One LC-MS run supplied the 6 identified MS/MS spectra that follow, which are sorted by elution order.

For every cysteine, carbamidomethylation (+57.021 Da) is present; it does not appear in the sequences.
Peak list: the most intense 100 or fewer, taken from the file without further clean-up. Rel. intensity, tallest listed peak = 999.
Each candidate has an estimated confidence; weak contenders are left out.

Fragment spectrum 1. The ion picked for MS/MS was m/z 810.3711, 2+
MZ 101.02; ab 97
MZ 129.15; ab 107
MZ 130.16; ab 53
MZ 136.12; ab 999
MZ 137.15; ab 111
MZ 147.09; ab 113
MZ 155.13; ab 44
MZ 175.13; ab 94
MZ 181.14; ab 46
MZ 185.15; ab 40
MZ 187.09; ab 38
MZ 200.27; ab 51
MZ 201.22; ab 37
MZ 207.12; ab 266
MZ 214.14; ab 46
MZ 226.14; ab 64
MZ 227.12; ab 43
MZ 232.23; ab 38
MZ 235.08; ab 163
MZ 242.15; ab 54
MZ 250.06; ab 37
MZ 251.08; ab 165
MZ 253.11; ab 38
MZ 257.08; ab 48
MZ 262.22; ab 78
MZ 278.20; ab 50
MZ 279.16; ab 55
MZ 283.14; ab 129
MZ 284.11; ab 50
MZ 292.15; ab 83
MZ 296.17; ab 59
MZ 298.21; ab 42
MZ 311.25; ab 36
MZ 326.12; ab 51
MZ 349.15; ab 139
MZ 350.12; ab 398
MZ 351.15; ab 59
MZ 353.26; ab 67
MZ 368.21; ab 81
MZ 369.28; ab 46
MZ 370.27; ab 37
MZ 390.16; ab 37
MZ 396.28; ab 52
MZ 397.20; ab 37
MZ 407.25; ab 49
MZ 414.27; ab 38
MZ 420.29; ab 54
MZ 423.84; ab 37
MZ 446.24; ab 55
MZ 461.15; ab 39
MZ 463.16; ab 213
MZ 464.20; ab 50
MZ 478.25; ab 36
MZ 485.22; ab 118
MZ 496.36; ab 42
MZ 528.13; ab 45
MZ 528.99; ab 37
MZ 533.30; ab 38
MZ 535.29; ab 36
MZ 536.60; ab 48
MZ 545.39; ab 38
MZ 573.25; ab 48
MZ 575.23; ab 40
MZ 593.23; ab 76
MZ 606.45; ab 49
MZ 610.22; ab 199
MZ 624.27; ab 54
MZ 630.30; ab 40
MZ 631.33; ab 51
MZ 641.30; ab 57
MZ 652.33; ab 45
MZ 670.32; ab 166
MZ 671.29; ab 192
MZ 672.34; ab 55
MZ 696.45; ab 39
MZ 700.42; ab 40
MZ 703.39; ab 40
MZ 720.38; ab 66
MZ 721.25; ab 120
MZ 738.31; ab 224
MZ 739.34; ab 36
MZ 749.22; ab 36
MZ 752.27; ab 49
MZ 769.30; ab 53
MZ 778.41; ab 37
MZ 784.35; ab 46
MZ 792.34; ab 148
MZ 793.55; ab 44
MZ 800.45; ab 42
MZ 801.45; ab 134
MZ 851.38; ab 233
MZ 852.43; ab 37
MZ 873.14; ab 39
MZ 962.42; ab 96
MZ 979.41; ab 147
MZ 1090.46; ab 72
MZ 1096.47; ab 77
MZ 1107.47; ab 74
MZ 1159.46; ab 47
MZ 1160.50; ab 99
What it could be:
1) YADYQQIQFNSDK (99%)
Precursor mass error: +0.8 ppm
Explained intensity: 40%
Observed mass: 1618.728 Da
Fragment ions:
y1-H2O: 129.15
y1: 147.09
a2: 207.12
b2: 235.08
y2: 262.22
y3: 349.15
b3: 350.12
b3 iso1: 351.15
y4-NH3: 446.24
y4: 463.16
y4 iso1: 464.20
a4: 485.22
y5-NH3: 593.23
y5: 610.22
b5-NH3: 624.27
b5: 641.30
y6-NH3: 721.25
y6: 738.31
y6 iso1: 739.34
b6-NH3: 752.27
b6: 769.30
p-H2O^2: 801.45
y7: 851.38
y7 iso1: 852.43
y8-NH3: 962.42
y8: 979.41
y9-NH3: 1090.46
y9: 1107.47

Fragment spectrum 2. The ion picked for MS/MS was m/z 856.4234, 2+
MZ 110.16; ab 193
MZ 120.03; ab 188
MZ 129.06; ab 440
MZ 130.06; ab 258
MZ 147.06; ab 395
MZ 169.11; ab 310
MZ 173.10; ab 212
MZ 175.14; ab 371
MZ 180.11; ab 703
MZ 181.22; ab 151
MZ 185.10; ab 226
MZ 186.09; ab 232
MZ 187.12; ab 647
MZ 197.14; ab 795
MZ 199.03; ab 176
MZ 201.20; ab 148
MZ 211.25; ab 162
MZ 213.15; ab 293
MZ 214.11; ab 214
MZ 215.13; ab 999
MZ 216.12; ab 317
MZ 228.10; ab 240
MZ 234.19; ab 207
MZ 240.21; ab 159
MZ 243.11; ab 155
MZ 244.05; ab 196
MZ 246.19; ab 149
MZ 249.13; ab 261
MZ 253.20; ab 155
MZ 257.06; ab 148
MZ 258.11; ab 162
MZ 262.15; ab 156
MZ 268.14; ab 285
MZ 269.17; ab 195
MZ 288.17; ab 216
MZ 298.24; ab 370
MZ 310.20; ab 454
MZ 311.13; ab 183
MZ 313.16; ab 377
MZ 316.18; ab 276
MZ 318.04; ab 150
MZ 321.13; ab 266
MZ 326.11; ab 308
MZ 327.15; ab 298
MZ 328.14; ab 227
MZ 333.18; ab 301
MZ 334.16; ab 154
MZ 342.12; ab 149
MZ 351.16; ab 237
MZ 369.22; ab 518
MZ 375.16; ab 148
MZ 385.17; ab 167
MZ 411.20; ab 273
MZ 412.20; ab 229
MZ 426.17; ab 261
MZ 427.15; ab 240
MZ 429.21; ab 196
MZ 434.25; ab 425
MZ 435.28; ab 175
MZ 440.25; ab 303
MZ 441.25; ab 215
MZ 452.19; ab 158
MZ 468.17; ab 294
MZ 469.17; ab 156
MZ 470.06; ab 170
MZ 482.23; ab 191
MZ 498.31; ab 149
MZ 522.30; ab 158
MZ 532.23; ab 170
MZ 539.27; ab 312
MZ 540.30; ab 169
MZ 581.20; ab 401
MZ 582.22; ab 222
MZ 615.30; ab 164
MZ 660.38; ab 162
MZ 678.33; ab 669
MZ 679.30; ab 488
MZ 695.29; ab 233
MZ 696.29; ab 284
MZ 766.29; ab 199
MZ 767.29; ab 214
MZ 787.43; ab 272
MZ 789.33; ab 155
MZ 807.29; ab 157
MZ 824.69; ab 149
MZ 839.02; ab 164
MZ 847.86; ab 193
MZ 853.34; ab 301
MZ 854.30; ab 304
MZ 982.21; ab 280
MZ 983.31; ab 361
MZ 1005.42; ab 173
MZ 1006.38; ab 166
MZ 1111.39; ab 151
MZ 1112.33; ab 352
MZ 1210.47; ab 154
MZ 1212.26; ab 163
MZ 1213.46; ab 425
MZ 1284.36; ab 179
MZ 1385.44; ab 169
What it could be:
1) LTITATEESANFTGEK (99%)
Precursor mass error: +0.6 ppm
Explained intensity: 29%
From protein: Uncharacterized protein (SPN3US_0160, G5DEQ3)
Observed mass: 1710.832 Da
Fragment ions:
imm F: 120.03
y1-H2O: 129.06
y1: 147.06
a2: 187.12
b2-H2O: 197.14
b2: 215.13
y2-H2O: 258.11
b3-H2O: 310.20
y3-NH3: 316.18
y3: 333.18
b4-H2O: 411.20
b4: 429.21
y4: 434.25
b5-H2O: 482.23
y5: 581.20
y6-NH3: 678.33
y6: 695.29
y7: 766.29
y8: 853.34
y10: 1111.39

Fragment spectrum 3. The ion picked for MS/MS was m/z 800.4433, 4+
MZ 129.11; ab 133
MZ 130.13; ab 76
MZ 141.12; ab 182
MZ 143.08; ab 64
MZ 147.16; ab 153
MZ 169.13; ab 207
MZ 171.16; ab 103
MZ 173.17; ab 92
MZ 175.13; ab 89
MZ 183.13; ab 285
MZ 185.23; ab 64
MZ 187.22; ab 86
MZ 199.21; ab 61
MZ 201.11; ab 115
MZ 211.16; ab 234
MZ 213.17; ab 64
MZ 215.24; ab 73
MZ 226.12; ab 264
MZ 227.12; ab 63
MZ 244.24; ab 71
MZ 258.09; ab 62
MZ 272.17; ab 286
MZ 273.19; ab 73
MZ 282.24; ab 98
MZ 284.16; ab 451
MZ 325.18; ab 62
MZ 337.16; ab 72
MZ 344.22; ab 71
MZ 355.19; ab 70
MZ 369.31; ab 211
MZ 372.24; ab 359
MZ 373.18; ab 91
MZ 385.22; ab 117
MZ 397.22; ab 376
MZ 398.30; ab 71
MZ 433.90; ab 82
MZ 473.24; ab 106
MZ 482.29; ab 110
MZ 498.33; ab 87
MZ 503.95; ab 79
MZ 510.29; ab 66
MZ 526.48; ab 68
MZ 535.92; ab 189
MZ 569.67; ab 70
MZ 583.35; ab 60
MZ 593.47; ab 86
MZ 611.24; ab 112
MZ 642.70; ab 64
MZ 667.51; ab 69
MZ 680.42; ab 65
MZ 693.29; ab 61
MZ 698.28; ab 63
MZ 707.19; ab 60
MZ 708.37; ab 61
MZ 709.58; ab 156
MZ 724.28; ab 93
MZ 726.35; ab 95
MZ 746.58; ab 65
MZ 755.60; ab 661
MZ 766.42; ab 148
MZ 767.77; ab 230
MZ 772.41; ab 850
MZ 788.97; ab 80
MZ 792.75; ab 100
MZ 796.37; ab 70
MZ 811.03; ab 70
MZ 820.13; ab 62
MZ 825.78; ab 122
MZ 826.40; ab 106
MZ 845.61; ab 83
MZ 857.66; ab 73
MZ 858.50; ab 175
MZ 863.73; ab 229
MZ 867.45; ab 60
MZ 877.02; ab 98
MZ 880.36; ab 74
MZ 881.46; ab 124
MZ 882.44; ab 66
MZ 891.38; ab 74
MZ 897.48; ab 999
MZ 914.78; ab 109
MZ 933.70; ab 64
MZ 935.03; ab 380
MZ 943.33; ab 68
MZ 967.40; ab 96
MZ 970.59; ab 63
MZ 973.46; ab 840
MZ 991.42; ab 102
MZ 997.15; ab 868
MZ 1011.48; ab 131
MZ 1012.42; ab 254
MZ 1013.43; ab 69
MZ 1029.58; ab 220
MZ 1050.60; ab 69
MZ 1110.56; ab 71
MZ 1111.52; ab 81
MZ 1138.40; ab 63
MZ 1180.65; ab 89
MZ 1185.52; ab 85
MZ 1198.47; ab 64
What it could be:
1) LPADITLVRPGSLLNEPQVDTSRPGVTPQK (99%)
Precursor mass error: +1.0 ppm
Explained intensity: 53%
Observed mass: 3197.744 Da
Fragment ions:
y1-H2O: 129.11
y1: 147.16
a2: 183.13
b2: 211.16
b3: 282.24
y3: 372.24
y3 iso1: 373.18
b4: 397.22
b4 iso1: 398.30
y4: 473.24
a5: 482.29
b5: 510.29
y10^2: 535.92
y11^2 or b6-H2O: 593.47
b13^2: 667.51
b7 or b14^2: 724.28
y7: 726.35
y14^2: 755.60
b15-H2O^2 or b15-NH3^2: 772.41
b16^2: 845.61
y24^3: 863.73
y16^2: 877.02
y25^3: 897.48
y17^2: 933.70
y26^3: 935.03
y27^3: 973.46
y28^3: 997.15
y29^3: 1029.58
y21^2: 1110.56
y11: 1185.52

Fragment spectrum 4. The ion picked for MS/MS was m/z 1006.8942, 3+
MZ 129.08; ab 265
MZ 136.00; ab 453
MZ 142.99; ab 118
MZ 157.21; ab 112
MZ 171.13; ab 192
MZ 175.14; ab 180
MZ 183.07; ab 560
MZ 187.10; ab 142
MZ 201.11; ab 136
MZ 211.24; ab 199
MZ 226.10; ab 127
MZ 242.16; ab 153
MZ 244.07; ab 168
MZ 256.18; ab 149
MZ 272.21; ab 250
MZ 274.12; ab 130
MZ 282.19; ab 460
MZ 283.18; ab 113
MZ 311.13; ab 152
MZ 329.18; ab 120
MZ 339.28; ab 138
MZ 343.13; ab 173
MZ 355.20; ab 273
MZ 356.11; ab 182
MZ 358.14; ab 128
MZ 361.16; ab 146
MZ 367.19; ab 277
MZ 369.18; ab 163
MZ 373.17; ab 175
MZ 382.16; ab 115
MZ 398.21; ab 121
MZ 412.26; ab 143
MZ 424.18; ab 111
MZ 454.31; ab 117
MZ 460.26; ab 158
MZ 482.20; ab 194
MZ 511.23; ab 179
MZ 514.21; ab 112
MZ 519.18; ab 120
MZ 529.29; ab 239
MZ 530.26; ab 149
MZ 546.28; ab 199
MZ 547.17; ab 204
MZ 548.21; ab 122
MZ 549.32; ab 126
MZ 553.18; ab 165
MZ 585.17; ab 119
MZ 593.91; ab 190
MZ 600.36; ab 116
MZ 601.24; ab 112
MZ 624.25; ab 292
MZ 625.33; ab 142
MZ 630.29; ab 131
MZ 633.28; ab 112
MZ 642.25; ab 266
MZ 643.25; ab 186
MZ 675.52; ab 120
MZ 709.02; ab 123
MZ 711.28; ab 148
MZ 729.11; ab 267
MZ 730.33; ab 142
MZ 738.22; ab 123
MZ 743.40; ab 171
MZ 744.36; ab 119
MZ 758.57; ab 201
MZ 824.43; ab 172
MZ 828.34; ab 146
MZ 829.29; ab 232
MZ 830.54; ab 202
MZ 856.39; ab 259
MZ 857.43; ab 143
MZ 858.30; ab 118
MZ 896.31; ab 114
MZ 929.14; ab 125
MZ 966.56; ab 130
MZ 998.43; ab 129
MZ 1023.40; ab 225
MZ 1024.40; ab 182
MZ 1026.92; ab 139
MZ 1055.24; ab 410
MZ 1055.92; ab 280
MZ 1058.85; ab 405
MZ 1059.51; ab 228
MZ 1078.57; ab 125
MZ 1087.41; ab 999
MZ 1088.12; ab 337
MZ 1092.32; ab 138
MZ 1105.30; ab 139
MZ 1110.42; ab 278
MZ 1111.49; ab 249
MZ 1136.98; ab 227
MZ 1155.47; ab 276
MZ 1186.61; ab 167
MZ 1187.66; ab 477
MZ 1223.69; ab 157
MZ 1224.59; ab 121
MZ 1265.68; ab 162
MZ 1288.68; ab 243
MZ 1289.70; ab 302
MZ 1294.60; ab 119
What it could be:
1) VSSSEGVTVGPVLM(+15.99)GVSKPVHVLTPIASVR (99%)
Precursor mass error: +0.8 ppm
Explained intensity: 26%
Observed mass: 3017.661 Da
Fragment ions:
y1: 175.14
b2: 187.10
y2 or b3: 274.12
y3-H2O or b4-H2O: 343.13
y3 or b4: 361.16
b6: 547.17
y6-H2O: 624.25
y6-H2O iso1: 625.33
y6: 642.25
b15^2 or y13^2: 709.02
y7: 743.40
b16^2: 758.57
b9-H2O: 828.34
y16^2: 830.54
y8: 856.39
y8 iso1: 857.43
y20^2: 1058.85
y21^2: 1087.41
y23^2: 1187.66
y12: 1288.68

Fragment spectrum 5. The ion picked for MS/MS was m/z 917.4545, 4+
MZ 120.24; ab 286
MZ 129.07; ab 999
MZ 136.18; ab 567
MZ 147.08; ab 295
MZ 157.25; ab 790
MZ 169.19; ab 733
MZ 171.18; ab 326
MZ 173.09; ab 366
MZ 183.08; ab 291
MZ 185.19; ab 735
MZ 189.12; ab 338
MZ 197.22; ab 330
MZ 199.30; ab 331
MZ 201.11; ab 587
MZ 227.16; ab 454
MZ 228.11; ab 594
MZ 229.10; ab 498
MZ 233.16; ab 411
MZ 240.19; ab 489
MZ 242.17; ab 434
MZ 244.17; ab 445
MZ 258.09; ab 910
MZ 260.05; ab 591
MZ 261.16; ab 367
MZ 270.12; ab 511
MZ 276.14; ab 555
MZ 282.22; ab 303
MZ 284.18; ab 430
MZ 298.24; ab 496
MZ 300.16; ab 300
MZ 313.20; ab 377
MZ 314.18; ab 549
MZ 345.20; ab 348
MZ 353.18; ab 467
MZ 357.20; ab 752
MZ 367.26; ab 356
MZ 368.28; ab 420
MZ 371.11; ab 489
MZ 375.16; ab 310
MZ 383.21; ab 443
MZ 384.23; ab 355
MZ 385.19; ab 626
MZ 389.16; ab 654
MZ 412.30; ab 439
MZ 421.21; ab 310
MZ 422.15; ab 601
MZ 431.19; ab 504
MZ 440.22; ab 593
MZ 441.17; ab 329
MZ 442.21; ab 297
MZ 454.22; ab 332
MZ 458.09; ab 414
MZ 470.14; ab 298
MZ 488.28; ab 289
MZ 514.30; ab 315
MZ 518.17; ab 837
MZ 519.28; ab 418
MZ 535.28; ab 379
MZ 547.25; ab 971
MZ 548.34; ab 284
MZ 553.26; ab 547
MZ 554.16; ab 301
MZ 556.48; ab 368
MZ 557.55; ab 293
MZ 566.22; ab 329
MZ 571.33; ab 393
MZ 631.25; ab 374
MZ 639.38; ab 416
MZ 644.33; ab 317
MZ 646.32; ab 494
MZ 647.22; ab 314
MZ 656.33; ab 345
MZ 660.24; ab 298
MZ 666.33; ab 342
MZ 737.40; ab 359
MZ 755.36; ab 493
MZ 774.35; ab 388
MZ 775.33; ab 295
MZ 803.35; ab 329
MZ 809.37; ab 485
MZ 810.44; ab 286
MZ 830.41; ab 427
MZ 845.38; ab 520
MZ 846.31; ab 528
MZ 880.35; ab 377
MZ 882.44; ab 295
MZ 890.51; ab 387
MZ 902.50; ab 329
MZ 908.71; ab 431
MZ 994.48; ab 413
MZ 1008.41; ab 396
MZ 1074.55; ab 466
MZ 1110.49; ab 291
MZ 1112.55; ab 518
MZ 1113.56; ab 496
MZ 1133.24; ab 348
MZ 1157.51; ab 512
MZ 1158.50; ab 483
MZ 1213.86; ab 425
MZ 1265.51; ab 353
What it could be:
1) TSSLSILAIAGVEPYQEKPGEEYMNEAQLSHFK (90%)
Precursor mass error: -0.9 ppm
Explained intensity: 12%
Observed mass: 3665.789 Da
Fragment ions:
imm F: 120.24
imm Y: 136.18
y1: 147.08
b2: 189.12
b3 or y2-H2O: 276.14
b4: 389.16
y3: 431.19
y4: 518.17
y5: 631.25
y7: 830.41
b17^2: 880.35

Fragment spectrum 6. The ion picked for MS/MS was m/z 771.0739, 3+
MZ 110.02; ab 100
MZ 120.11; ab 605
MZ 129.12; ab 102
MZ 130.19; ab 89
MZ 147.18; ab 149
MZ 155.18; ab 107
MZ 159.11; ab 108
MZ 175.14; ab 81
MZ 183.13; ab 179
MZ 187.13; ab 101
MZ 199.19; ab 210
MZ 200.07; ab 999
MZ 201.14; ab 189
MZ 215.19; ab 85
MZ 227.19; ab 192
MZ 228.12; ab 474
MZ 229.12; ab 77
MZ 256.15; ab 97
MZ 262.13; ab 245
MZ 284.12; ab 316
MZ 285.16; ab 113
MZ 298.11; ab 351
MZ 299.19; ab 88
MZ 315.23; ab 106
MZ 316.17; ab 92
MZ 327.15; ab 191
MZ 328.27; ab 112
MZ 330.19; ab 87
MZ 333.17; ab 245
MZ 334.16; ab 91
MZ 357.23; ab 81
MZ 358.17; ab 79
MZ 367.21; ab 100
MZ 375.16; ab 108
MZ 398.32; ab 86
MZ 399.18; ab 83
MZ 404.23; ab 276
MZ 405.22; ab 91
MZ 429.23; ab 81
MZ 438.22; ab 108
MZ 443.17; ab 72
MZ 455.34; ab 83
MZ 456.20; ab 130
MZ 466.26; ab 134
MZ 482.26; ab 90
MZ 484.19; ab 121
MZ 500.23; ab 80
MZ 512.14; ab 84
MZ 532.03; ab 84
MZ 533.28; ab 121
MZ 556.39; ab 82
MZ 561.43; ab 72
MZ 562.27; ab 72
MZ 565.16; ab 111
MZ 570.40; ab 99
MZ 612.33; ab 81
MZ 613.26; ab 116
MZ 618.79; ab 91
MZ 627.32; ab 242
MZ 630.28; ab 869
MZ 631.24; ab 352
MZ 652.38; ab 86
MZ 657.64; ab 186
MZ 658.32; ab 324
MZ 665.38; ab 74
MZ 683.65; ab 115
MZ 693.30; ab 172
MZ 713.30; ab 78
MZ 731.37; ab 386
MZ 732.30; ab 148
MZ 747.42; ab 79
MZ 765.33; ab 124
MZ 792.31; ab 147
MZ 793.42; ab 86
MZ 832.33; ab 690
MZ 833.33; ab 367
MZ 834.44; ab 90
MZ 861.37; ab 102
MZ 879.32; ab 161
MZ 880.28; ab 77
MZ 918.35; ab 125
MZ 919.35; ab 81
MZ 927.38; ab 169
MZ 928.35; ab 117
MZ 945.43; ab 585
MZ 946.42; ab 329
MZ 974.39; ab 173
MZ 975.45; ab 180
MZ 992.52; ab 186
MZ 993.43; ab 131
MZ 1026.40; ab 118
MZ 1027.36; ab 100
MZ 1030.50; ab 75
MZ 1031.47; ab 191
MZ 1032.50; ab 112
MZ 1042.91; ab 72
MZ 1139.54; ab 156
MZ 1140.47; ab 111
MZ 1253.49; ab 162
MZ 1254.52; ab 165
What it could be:
1) NLVDNHVSIFNILTTPEAWK (99%)
Precursor mass error: -0.4 ppm
Explained intensity: 57%
From protein: Putative DNA-directed RNA polymerase beta subunit 1 (SPN3US_0023, G5DEB6)
Observed mass: 2310.200 Da
Fragment ions:
imm H: 110.02
imm F: 120.11
y1-H2O: 129.12
y1: 147.18
imm W: 159.11
a2: 200.07
b2: 228.12
b3: 327.15
y2: 333.17
y3: 404.23
y3 iso1: 405.22
y4: 533.28
b10-H2O^2: 561.43
b10^2: 570.40
y5-H2O: 612.33
y5-NH3: 613.26
b11^2: 627.32
y5: 630.28
y5 iso1: 631.24
a6: 665.38
b6: 693.30
y6-H2O: 713.30
y6: 731.37
y6 iso1: 732.30
p-H2O^3: 765.33
b7: 792.31
b7 iso1: 793.42
y7: 832.33
y7 iso1: 833.33
b8-H2O: 861.37
b8: 879.32
b8 iso1: 880.28
y8: 945.43
y8 iso1: 946.42
b9-NH3: 975.45
b9: 992.52
b9 iso1: 993.43
y18^2: 1042.91
b10: 1139.54
b10 iso1: 1140.47

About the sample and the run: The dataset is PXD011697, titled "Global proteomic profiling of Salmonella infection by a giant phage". The material is from Salmonella phage SPN3US. The peptides come from proteins digested with trypsin. Mass spectrometer used: Orbitrap Fusion Lumos. The fragment scans are low resolution (about ±0.5 m/z).